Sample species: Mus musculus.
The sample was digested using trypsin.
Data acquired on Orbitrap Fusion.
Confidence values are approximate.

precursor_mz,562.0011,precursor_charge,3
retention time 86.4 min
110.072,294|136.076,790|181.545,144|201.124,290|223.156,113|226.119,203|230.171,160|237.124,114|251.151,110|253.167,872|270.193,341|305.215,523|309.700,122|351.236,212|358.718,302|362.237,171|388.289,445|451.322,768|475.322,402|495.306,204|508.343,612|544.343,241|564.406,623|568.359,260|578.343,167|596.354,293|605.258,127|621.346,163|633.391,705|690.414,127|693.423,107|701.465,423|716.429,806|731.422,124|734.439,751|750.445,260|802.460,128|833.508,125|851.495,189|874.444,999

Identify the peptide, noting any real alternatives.
[TMTpro]-GLSATVTGGQK[TMTpro]G
Assignment confidence: confident
Alternatives: none found

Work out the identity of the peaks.
whole tag	305.215
b1	362.237
b2	475.322
y2	508.343
b3-H2O	544.343
b4	633.391
y4	693.423
b5-H2O	716.429
b5	734.439
y5	750.445
b6	833.508
y6	851.495